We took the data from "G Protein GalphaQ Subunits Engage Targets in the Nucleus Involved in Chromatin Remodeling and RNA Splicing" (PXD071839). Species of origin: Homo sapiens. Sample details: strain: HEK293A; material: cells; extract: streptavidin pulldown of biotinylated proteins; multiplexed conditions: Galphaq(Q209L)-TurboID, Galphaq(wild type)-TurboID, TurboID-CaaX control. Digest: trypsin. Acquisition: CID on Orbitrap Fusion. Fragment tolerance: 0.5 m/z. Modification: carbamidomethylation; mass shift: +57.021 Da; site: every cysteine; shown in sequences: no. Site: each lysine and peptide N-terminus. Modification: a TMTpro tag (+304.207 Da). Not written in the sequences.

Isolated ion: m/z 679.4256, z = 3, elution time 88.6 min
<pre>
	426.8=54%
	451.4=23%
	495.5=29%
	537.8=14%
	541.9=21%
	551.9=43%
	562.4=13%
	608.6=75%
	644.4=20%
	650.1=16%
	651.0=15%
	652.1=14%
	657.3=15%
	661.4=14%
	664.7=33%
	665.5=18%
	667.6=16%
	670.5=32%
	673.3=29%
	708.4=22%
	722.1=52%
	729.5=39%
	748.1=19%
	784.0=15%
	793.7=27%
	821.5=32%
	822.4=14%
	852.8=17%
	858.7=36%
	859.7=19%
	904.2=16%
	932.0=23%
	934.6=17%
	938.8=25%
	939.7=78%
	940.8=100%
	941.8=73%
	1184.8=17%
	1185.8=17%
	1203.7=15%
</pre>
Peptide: KDHLLLEQK
Conf.: firm
PTMs: only the fixed ones | Chemical formula: C74[13C]21H161N17[15N]6O24 | Calculated monoisotopic mass: 2035.2611 Da | Share of listed intensity explained: 39% | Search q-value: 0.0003 | Protein: Hamartin (TSC1, Q92574) | Location: 919-927 | Observed mass: 2035.255 Da | Residues whose order the peaks leave open: K1-D2
Fragment annotation: 608.6 (b5 2+); 426.8 (b2 2+); 551.9 (b4 2+); 729.5 (b7 2+); 664.7 (b6 2+); 821.5 (y4); 495.5 (b3 2+); 793.7 (b8 2+); 451.4 (y1); 708.4 (y3); 1184.8 (y7); 852.8 (b2); 934.6 (y5); 822.4 (y4 isotope); 562.4 (y2-NH3)